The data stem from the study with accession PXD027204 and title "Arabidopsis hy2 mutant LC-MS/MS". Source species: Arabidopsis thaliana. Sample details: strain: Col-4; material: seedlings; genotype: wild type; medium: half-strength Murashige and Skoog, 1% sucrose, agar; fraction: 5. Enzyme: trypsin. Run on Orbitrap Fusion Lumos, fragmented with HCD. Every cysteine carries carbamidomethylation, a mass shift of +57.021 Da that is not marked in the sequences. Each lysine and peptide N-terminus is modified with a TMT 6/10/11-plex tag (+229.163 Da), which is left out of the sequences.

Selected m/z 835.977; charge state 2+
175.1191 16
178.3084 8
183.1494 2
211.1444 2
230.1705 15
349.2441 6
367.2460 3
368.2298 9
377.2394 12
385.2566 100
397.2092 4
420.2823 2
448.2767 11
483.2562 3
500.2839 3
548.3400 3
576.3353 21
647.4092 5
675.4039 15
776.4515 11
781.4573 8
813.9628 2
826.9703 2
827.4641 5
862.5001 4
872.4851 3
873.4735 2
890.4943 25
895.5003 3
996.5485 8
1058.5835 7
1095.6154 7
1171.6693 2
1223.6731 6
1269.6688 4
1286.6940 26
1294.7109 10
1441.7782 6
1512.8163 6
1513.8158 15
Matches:
- FAQVTNPAIDPLR 0.99
Formula: C73[13C]4H124N19[15N]O21 | Explained intensity: 91% | Bonds covered: 10 of 12 | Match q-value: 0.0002 | Observed mass: 1669.939 Da
Assignments:
175.1191 16 y1
178.3084 8 unknown
183.1494 2 internal-PL-CO
211.1444 2 internal-PL
230.1705 15 tag ion
349.2441 6 a1
367.2460 3 y3-H2O
368.2298 9 y3-NH3
377.2394 12 b1
385.2566 100 y3
397.2092 4 internal-PAID
420.2823 2 a2
448.2767 11 b2
483.2562 3 y4-NH3
500.2839 3 y4
548.3400 3 a3
576.3353 21 b3
647.4092 5 a4
675.4039 15 b4
776.4515 11 b5
781.4573 8 y7
813.9628 2 unknown
826.9703 2 prec-H2O^2+
827.4641 5 prec-NH3^2+
862.5001 4 a6
872.4851 3 b6-H2O
873.4735 2 b6-NH3
890.4943 25 b6
895.5003 3 y8
996.5485 8 y9
1058.5835 7 b8
1095.6154 7 y10
1171.6693 2 b9
1223.6731 6 y11
1269.6688 4 b10-NH3
1286.6940 26 b10
1294.7109 10 y12
1441.7782 6 unknown
1512.8163 6 unknown
1513.8158 15 unknown